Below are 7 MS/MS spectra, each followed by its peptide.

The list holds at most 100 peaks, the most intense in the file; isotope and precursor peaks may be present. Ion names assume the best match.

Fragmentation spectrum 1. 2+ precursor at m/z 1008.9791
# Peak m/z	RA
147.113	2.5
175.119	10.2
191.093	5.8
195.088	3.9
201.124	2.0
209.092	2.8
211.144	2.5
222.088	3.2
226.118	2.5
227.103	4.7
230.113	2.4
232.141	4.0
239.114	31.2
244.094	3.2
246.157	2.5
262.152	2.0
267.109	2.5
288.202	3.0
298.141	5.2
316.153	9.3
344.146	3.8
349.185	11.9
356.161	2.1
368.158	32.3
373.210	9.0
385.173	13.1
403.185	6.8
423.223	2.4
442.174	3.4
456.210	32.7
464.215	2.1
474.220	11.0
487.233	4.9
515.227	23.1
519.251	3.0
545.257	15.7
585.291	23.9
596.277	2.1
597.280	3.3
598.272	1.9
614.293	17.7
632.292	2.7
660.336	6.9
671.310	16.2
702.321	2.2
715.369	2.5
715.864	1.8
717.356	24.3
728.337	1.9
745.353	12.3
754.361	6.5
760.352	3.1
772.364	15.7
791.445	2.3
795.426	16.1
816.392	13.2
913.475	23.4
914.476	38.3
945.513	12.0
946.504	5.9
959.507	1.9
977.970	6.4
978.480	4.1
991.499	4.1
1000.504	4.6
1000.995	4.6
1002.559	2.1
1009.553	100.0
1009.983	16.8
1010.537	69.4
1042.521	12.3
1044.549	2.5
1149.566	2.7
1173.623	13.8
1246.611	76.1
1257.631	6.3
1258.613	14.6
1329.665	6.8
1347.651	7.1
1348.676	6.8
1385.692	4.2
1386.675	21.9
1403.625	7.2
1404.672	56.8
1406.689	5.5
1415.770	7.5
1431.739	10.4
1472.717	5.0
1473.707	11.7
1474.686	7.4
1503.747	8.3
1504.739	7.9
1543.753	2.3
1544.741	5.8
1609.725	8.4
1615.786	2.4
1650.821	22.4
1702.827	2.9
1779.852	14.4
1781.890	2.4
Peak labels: 175.119 is y1 +R | 262.152 is y2 +S | 349.185 is y3 +S | 464.215 is y4 +D | 660.336 is y6 +PV | 717.356 is y7 +G | 913.475 is y9 +PV | 1042.521 is y10 +E | 1257.631 is y12 +SQ | 1385.692 is y14 +GA | 1472.717 is y15 +S | 1543.753 is y16 +A | 772.364 is y16^2+ | 316.153 is b3 +[+42.0106]-TTA | 403.185 is b4 +S | 474.220 is b5 +A | 545.257 is b6 +A | 632.292 is b7 +S | 760.352 is b9 +GA | 728.337 is y15-17^2+ | 227.103 is b2-18 | 298.141 is b3-18 | 385.173 is b4-18 | 456.210 is b5-18 | 614.293 is b7-18 | 671.310 is b8-18 | 230.113 is internal-ASA
Rank 1: [+42.0106]-TTASAASGASQEPVGPVDSSR
Posterior probability: 99%
Could also be: none

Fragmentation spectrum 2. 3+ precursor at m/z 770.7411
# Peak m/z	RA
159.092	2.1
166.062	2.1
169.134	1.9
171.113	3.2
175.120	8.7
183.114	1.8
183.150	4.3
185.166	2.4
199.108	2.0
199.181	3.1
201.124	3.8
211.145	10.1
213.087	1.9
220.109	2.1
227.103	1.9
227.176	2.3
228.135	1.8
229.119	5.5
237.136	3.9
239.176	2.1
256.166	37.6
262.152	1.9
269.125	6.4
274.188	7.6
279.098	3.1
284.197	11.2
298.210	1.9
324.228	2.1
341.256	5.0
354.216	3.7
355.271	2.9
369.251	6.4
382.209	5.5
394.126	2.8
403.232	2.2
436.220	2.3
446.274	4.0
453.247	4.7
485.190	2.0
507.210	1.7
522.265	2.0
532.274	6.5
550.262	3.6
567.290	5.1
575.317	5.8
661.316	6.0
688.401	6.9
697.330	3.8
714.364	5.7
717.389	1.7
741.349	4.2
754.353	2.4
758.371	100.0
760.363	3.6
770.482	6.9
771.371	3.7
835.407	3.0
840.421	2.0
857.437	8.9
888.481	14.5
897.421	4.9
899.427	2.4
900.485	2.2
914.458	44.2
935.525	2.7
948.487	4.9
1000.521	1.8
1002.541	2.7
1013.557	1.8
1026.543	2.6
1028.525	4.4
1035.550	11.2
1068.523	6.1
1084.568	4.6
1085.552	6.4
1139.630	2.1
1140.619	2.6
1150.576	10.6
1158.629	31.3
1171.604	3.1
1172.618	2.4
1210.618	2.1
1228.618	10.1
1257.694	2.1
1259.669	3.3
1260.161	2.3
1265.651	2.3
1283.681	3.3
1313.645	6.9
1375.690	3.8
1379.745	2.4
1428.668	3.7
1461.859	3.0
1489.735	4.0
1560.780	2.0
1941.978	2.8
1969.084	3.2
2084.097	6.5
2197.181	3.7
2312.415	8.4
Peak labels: 175.120 is y1 +R | 274.188 is y2 +V | 403.232 is y3 +E | 532.274 is y4 +E | 661.316 is y5 +E | 758.371 is y6 +P | 857.437 is y7 +V | 914.458 is y8 +G | 1084.568 is y10 +GL | 1171.604 is y11 +S | 1228.618 is y12 +G | 1375.690 is y13 +F | 1489.735 is y14 +N | 1560.780 is y15 +A | 1941.978 is y19 | 256.166 is b3 +AAL | 369.251 is b4 +L | 935.525 is b10 | 1139.630 is b12 +FG | 1283.681 is b14 +SG | 741.349 is y6-17 | 840.421 is y7-17 | 1210.618 is y12-18 | 1379.745 is b15-17 | 341.256 is a4 | 171.113 is internal-GL | 183.150 is internal-LP-28 | 199.108 is internal-PE-28 | 199.181 is internal-LL-28 | 201.124 is internal-EV-28 | 211.145 is internal-LP | 227.103 is internal-PE | 227.176 is internal-LL | 228.135 is internal-NI | 229.119 is internal-EV | 269.125 is internal-PGN | 324.228 is internal-LLP | 382.209 is internal-LPGN | 453.247 is internal-PGNIA | 485.190 is internal-PEEE | 567.290 is internal-PGNIAN | 1172.618 is y11 M+1
Rank 1: AALLPGNIANFGSGLGVPEEEVR
Posterior probability: 99%
Could also be: none

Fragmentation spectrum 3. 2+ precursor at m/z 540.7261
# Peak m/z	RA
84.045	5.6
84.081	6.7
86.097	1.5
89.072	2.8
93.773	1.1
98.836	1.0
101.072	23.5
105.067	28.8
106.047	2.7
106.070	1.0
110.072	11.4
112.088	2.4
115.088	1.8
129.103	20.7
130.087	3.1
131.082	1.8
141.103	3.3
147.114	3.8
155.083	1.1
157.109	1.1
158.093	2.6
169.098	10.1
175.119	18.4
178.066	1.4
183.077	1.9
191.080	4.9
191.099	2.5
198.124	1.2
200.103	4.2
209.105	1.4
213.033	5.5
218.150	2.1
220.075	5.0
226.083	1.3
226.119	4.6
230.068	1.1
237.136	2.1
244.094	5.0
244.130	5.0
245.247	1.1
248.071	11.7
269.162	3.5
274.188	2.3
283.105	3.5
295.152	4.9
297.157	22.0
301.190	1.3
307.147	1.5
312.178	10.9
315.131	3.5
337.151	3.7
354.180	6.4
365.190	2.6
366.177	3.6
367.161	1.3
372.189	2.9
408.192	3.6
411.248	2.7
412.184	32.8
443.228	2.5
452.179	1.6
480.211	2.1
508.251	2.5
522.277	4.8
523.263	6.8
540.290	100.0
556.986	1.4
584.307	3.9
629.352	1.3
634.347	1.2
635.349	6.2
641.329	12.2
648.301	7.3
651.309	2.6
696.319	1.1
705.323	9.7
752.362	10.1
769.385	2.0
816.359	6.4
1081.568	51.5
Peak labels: 147.114 is y1 +K | 218.150 is y2 +A | 365.190 is y3 +M[+15.9949] | 480.211 is y4 +D | 648.301 is y6 +PA | 705.323 is y7 +G | 248.071 is b2 +SC[+57.0215] | 129.103 is y1-18 | 130.087 is y1-17 | 301.190 is y3-64 | 584.307 is y6-64 | 641.329 is y7-64 | 769.385 is y8-64 | 816.359 is y8-17 | 408.192 is y8-18^2+ | 220.075 is a2 | 84.045 is Q-17 immonium | 84.081 is K-17 immonium | 101.072 is Q immonium
Rank 1: SC[+57.0215]QGPADM[+15.9949]AK
Posterior probability: 90%
Could also be: none

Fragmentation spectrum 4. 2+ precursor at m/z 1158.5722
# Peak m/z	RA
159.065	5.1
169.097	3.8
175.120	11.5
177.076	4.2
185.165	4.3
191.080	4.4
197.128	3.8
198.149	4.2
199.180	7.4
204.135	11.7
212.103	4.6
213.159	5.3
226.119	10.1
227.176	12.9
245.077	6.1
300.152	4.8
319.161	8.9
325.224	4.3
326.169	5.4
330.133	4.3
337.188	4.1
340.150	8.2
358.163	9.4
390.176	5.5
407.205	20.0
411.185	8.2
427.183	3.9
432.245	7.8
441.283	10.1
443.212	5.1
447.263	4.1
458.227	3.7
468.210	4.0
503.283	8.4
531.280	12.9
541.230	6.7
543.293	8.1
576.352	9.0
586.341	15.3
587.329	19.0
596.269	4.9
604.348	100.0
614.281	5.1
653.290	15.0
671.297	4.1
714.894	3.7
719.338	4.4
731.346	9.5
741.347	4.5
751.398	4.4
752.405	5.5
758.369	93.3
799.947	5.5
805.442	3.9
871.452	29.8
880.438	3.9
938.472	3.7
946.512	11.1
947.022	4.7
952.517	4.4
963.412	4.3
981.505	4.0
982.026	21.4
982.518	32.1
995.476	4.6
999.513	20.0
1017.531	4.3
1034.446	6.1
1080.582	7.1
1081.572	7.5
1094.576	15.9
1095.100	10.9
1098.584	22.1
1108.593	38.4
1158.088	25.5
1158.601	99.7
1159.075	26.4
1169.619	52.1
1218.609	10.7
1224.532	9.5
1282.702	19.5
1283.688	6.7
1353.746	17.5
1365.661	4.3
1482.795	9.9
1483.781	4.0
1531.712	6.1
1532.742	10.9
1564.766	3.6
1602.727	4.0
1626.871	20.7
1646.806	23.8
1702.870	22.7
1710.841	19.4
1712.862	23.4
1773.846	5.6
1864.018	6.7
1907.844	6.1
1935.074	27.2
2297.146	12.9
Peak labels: 758.369 is y7 | 871.452 is y8 +L | 999.513 is y9 +Q | 1098.584 is y10 +V | 1169.619 is y11 +A | 1282.702 is y12 +I | 1353.746 is y13 +A | 1482.795 is y14 +E | 1702.870 is y16 +GY | 245.077 is b2 +ED | 358.163 is b3 +L | 614.281 is b6 +AGQ | 671.297 is b7 +G | 963.412 is b9 +YE | 1034.446 is b10 +A | 458.227 is y4-18 | 741.347 is y7-17 | 981.505 is y9-18 | 1080.582 is y10-18 | 340.150 is b3-18 | 411.185 is b4-18 | 468.210 is b5-18 | 596.269 is b6-18 | 653.290 is b7-18 | 330.133 is internal-AEE | 541.230 is internal-PNAEE
Rank 1: EDLAGQGYEAIAVQLPNAEEAK
Posterior probability: 99%
Could also be: none

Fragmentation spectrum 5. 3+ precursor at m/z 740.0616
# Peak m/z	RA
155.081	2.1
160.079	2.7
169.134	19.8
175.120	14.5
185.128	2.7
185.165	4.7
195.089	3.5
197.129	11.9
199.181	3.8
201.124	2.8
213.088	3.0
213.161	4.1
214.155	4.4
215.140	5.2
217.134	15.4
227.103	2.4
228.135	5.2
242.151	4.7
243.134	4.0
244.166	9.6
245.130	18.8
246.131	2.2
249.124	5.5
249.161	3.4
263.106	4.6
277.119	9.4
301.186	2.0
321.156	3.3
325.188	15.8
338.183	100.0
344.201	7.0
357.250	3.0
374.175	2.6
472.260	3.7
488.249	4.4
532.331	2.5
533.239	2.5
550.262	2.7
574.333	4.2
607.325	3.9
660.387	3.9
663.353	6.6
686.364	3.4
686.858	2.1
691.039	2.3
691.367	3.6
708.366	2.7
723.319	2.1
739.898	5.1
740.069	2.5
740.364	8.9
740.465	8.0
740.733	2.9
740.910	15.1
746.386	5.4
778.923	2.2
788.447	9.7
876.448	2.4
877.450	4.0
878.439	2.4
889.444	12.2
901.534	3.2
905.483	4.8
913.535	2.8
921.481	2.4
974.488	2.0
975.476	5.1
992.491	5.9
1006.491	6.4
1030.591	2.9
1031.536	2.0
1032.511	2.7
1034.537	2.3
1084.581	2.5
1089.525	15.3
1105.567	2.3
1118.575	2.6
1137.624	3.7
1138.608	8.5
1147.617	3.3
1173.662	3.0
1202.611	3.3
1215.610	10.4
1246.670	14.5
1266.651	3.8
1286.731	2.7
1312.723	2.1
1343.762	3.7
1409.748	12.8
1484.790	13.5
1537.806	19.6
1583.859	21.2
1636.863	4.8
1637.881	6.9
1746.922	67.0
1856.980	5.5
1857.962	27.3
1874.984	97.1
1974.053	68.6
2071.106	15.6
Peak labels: 175.120 is y1 +R | 338.183 is y2 +Y | 550.262 is y4 +PD | 663.353 is y5 +L | 889.444 is y7 +PE | 1215.610 is y10 +PQT | 1484.790 is y12 +IR | 1583.859 is y13 +V | 1746.922 is y14 +Y | 1874.984 is y15 +Q | 1974.053 is y16 +V | 2071.106 is y17 +P | 691.039 is y17^3+ | 245.130 is b2 +FP | 344.201 is b3 +V | 472.260 is b4 +Q | 321.156 is y2-17 | 533.239 is y4-17 | 1856.980 is y15-18 | 1857.962 is y15-17 | 217.134 is a2 | 169.134 is internal-PV-28 | 185.165 is internal-VI-28 | 197.129 is internal-PV | 213.088 is internal-PD | 213.161 is internal-VI | 215.140 is internal-EL-28 | 227.103 is internal-PE | 228.135 is internal-VQ | 243.134 is internal-EL | 325.188 is internal-PVQ | 488.249 is internal-PVQY | 246.131 is b2 M+1
Rank 1: FPVQYVIRPQTPELPDYR
Posterior probability: 99%
Could also be: none

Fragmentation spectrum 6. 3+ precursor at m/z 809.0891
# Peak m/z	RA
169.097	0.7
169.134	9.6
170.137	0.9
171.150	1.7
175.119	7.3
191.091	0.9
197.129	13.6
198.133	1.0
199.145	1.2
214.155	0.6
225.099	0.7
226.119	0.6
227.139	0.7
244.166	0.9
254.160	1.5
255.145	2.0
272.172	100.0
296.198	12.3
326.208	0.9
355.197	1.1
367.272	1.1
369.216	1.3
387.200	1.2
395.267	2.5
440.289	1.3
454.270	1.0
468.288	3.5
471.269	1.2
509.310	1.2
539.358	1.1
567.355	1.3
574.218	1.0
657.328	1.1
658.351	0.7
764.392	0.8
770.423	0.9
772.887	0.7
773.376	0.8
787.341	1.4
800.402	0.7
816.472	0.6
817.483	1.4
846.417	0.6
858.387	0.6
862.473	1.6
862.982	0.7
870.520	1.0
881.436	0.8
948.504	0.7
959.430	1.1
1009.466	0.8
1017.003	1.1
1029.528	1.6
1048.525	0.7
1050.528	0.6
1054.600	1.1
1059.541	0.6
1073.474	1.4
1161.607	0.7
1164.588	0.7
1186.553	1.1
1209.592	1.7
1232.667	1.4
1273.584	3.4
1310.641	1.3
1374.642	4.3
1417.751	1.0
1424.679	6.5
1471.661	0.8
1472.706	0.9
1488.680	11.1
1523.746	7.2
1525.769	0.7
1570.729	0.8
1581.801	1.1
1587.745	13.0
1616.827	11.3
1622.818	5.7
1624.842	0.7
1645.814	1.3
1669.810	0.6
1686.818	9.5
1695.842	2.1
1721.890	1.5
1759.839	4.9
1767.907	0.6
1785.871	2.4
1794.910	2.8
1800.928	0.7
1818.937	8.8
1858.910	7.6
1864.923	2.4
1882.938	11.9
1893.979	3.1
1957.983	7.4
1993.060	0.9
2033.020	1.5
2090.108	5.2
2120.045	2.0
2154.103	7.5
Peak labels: 175.119 is y1 +R | 272.172 is y2 +P | 387.200 is y3 +D | 772.887 is y14^2+ | 1645.814 is y15 +T | 1759.839 is y16 +N | 1858.910 is y17 +V | 1957.983 is y18 +V | 369.216 is b4 | 468.288 is b5 +V | 567.355 is b6 +V | 2154.103 is b21 | 254.160 is y2-18 | 255.145 is y2-17 | 1581.801 is y15-64 | 1695.842 is y16-64 | 1794.910 is y17-64 | 1893.979 is y18-64 | 1993.060 is y19-64 | 2090.108 is y20-64 | 244.166 is a3 | 440.289 is a5 | 539.358 is a6 | 169.134 is internal-PV-28 | 171.150 is internal-VV-28 | 197.129 is internal-PV | 199.145 is internal-VV | 296.198 is internal-PVV | 395.267 is internal-PVVV | 509.310 is internal-PVVVN | 574.218 is internal-PM[+15.9949]VDD | 170.137 is internal-PV-28 M+1 | 198.133 is internal-PV M+1
Rank 1: TGLPVVVNTSLNTAGRPM[+15.9949]VDDPR
Posterior probability: 90%
Could also be: none

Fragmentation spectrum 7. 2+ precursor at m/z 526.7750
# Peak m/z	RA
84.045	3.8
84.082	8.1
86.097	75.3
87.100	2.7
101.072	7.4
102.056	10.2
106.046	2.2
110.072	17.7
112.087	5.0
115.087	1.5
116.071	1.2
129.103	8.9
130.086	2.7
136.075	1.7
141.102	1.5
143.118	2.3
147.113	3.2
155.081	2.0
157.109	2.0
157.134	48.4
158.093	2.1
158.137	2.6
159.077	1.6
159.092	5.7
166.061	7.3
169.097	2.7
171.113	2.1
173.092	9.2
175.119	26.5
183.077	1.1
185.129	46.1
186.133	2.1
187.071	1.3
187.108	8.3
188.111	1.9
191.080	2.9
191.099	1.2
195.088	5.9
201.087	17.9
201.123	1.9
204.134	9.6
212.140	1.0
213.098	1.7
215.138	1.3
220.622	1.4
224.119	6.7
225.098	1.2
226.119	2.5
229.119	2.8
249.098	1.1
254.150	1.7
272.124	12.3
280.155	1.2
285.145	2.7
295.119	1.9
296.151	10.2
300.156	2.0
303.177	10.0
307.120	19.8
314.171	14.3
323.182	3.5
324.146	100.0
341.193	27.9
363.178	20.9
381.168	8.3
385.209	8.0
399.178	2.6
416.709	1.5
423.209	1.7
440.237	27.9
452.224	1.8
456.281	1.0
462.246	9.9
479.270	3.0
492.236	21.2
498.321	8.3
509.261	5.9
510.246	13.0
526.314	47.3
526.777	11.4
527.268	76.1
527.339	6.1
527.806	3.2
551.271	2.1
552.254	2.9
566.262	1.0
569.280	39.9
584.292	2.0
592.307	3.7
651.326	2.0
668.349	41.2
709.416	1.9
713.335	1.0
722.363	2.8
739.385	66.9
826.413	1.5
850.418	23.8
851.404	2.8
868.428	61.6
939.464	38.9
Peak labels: 175.119 is y1 +R | 303.177 is y2 +Q | 440.237 is y3 +H | 569.280 is y4 +E | 285.145 is y4^2+ | 668.349 is y5 +V | 739.385 is y6 +A | 868.428 is y7 +E | 939.464 is y8 +A | 185.129 is b2 +LA | 314.171 is b3 +E | 385.209 is b4 +A | 157.109 is y1-18 | 158.093 is y1-17 | 423.209 is y3-17 | 551.271 is y4-18 | 552.254 is y4-17 | 651.326 is y5-17 | 722.363 is y6-17 | 850.418 is y7-18 | 851.404 is y7-17 | 157.134 is a2 | 526.777 is precursor^2+ | 143.118 is internal-AV-28 | 171.113 is internal-AV | 173.092 is internal-AE-28 | 183.077 is internal-AE-18 | 201.087 is internal-AE | 201.123 is internal-VE-28 | 229.119 is internal-VE | 272.124 is internal-AEA | 300.156 is internal-EAV | 84.045 is E-18 immonium | 86.097 is L/I immonium | 101.072 is Q immonium | 102.056 is E immonium | 110.072 is H immonium | 112.087 is R-17 immonium | 87.100 is L/I immonium M+1 | 158.137 is a2 M+1 | 186.133 is b2 M+1
Rank 1: LAEAVEHQR
Posterior probability: 90%
Could also be: none

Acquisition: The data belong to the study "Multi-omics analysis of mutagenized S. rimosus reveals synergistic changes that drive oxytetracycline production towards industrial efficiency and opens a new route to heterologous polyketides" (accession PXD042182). Sample species: Streptomyces rimosus subsp. rimosus. Cleaved with trypsin. Data were collected on Q Exactive HF. Where isotope peaks gave a fragment's charge, it was converted to its singly charged m/z.